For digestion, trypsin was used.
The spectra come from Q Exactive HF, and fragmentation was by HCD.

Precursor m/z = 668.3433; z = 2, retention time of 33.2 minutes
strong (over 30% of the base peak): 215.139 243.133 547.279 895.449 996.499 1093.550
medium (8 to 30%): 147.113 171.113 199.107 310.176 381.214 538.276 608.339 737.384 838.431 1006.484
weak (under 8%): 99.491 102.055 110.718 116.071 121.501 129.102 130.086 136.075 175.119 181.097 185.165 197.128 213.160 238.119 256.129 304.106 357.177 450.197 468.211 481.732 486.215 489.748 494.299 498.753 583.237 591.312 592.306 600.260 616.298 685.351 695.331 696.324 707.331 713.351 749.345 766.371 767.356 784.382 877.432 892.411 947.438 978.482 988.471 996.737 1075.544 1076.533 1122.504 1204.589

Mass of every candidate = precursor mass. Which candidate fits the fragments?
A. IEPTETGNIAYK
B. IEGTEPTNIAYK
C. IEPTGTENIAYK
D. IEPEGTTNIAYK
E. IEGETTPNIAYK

C: IEPTGTENIAYK. Totals of matched b and y ions: 11 for A, 8 for B, 13 for C, 10 for D and 8 for E.

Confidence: confident, 99%
Fragment ions: Imm-E 102.055; y1-H2O 129.102; y1-NH3 130.086; Imm-Y 136.075; y1 147.113; internal PT-CO 171.113; internal PT-H2O 181.097; internal PT 199.107; a2 215.139; internal PTG-H2O 238.119; b2 243.133; internal PTG 256.129; y2 310.176; internal ENI 357.177; y3 381.214; internal PTGTE 486.215; y9-H2O²⁺ 489.748; y4 494.299; y9²⁺ 498.753; y10-H2O²⁺ 538.276; y10²⁺ 547.279; y5-NH3 591.312; internal PTGTEN 600.260; y5 608.339; y6 737.384; y7 838.431; y8-H2O 877.432; y8 895.449; y9-H2O 978.482; y9 996.499; y10-H2O 1075.544; y10-NH3 1076.533; y10 1093.550; y11-H2O 1204.589